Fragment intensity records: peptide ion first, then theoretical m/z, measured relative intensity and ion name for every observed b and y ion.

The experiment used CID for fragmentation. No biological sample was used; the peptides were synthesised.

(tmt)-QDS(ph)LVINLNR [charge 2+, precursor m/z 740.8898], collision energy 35
1306.66[12] "b9",
1192.62[6] "b8",
1123.55[7] "y9",
1079.53[11] "b7",
1008.52[47] "y8",
965.49[36] "b6",
852.41[38] "b5",
841.53[56] "y7",
753.34[1] "b4",
728.44[19] "y6",
640.25[11] "b3",
629.37[54] "y5",
562.28[2] "y9^2",
516.29[45] "y4",
473.26[100] "b2",
402.25[16] "y3",
358.23[15] "b1",
315.19[2] "y5^2",
289.16[5] "y2"

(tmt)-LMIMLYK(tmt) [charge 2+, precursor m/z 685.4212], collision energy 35
1027.59[68] "y6",
994.57[31] "b6",
896.55[64] "y5",
831.50[57] "b5",
783.46[100] "y4",
718.42[48] "b4",
652.42[64] "y3",
587.38[82] "b3",
539.34[82] "y2",
514.30[6] "y6^2",
474.29[71] "b2",
376.28[82] "y1",
343.25[63] "b1"

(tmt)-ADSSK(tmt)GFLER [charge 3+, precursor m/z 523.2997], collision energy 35
978.59[3] "y6",
697.39[100] "b9^2",
634.35[15] "y9^2",
632.87[32] "b8^2",
621.34[4] "y5",
590.30[1] "b4",
576.83[78] "y8^2",
564.31[1] "y4",
533.32[3] "y7^2",
503.27[7] "b3",
502.79[21] "b6^2",
489.80[2] "y6^2",
474.28[9] "b5^2",
417.25[5] "y3",
416.23[29] "b2",
304.16[1] "y2",
301.21[2] "b1",
175.12[12] "y1"

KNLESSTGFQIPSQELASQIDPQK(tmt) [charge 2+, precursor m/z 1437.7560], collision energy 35
1917.96[3] "b18",
1911.04[3] "y15",
1830.92[9] "b17",
1782.98[9] "y14",
1759.89[7] "b16",
1669.90[82] "y13",
1646.80[7] "b15",
1572.84[3] "y12",
1517.76[4] "b14",
1485.81[2] "y11",
1389.70[4] "b13",
1373.71[2] "y23^2",
1357.75[5] "y10",
1302.67[2] "b12",
1228.71[8] "y9",
1205.62[86] "b11",
1186.09[1] "b22^2",
1115.63[9] "y8",
1092.53[70] "b10",
1044.59[12] "y7",
964.47[16] "b9",
957.56[3] "y6",
829.50[4] "y5",
817.41[7] "b8",
760.38[6] "b7",
716.41[9] "y4",
601.39[100] "y3",
504.33[2] "y2"

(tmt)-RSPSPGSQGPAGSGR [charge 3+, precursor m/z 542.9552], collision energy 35
1241.59[2] "y14",
1154.55[7] "y13",
1083.57[6] "b9",
1057.50[1] "y12",
1026.55[4] "b8",
970.47[18] "y11",
898.49[7] "b7",
873.42[13] "y10",
816.40[11] "y9",
811.46[7] "b6",
729.36[16] "y8",
726.87[48] "b14^2",
698.36[28] "b13^2",
657.39[11] "b4",
654.85[33] "b12^2",
626.34[41] "b11^2",
621.30[2] "y14^2",
601.31[100] "y7",
590.82[8] "b10^2",
577.78[4] "y13^2",
570.36[2] "b3",
544.28[5] "y6",
529.25[4] "y12^2",
513.78[46] "b8^2",
485.74[24] "y11^2",
473.30[5] "b2",
449.75[18] "b7^2",
447.23[22] "y5",
437.21[2] "y10^2",
408.70[2] "y9^2",
406.23[16] "b6^2",
386.27[6] "b1",
377.72[7] "b5^2",
376.19[29] "y4",
365.19[1] "y8^2",
329.20[21] "b4^2",
319.17[5] "y3",
301.16[5] "y7^2",
285.68[2] "b3^2",
272.65[14] "y6^2",
237.16[7] "b2^2",
232.14[4] "y2",
224.12[4] "y5^2",
193.64[6] "b1^2",
175.12[6] "y1"

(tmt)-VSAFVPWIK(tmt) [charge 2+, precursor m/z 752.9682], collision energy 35
1176.70[17] "y8",
1129.66[7] "b8",
1089.67[4] "y7",
1018.63[12] "y6",
1016.58[5] "b7",
871.56[13] "y5",
830.50[1] "b6",
772.49[100] "y4",
733.44[81] "b5",
675.44[6] "y3",
634.38[41] "b4",
489.36[11] "y2",
487.31[12] "b3",
416.27[8] "b2",
376.28[19] "y1",
329.24[11] "b1"

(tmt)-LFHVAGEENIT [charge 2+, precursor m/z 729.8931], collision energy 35
1112.59[2] "b8",
983.55[3] "b7",
854.51[1] "b6",
797.49[7] "b5",
670.36[100] "b10^2",
662.30[1] "y6",
627.38[8] "b3",
613.82[93] "b9^2",
605.28[3] "y5",
556.80[11] "b8^2",
492.28[5] "b7^2",
490.32[1] "b2"

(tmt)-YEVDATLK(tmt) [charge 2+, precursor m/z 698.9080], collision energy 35
1021.54[10] "b7",
1004.58[24] "y7",
908.46[14] "b6",
875.54[31] "y6",
807.41[12] "b5",
776.47[29] "y5",
736.37[100] "b4",
661.44[95] "y4",
621.34[30] "b3",
590.41[16] "y3",
522.28[36] "b2",
502.79[2] "y7^2",
489.36[16] "y2",
393.23[10] "b1",
376.28[20] "y1"

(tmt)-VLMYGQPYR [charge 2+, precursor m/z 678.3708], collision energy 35
1181.62[21] "b8",
1027.50[100] "y8",
1018.56[1] "b7",
921.51[84] "b6",
914.42[40] "y7",
793.45[14] "b5",
783.38[32] "y6",
736.43[21] "b4",
620.32[23] "y5",
573.36[35] "b3",
563.29[5] "y4",
442.32[32] "b2",
435.24[15] "y3",
338.18[1] "y2",
329.24[37] "b1"

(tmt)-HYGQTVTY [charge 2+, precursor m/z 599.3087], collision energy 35
1016.54[2] "b7",
915.49[46] "b6",
831.39[2] "y7",
816.42[10] "b5",
715.37[11] "b4",
668.33[2] "y6",
587.31[6] "b3",
530.29[7] "b2",
508.77[100] "b7^2",
483.24[4] "y4",
458.25[30] "b6^2",
408.71[20] "b5^2",
382.20[2] "y3",
367.23[5] "b1",
358.19[7] "b4^2",
283.13[25] "y2",
182.08[4] "y1"

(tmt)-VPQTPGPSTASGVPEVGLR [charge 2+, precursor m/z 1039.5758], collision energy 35
1904.03[3] "b18",
1749.91[100] "y18",
1733.93[4] "b16",
1652.86[1] "y17",
1634.86[7] "b15",
1524.80[14] "y16",
1423.75[100] "y15",
1408.76[21] "b13",
1326.70[10] "y14",
1309.69[4] "b12",
1269.68[11] "y13",
1252.67[2] "b11",
1172.63[1] "y12",
1165.64[4] "b10",
1094.60[2] "b9",
1085.59[8] "y11",
993.56[5] "b8",
984.55[10] "y10",
913.51[14] "y9",
906.52[1] "b7",
875.46[57] "y18^2",
826.48[9] "y8",
809.47[4] "b6",
769.46[3] "y7",
762.90[15] "y16^2",
712.38[29] "y15^2",
670.39[42] "y6",
663.85[2] "y14^2",
655.40[24] "b4",
635.34[2] "y13^2",
554.35[10] "b3",
444.29[12] "y4",
426.29[1] "b2",
345.22[2] "y3",
329.24[29] "b1"

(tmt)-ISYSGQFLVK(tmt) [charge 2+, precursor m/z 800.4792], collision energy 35
1257.70[70] "y9",
1224.68[75] "b9",
1170.67[16] "y8",
1125.61[17] "b8",
1012.53[18] "b7",
1007.61[29] "y7",
920.58[17] "y6",
865.46[19] "b6",
863.56[4] "y5",
737.40[12] "b5",
735.50[16] "y4",
680.38[20] "b4",
629.36[3] "y9^2",
593.35[18] "b3",
588.43[17] "y3",
585.84[4] "y8^2",
504.31[2] "y7^2",
475.34[17] "y2",
460.79[3] "y6^2",
432.28[2] "y5^2",
430.29[19] "b2",
376.28[100] "y1",
343.25[51] "b1"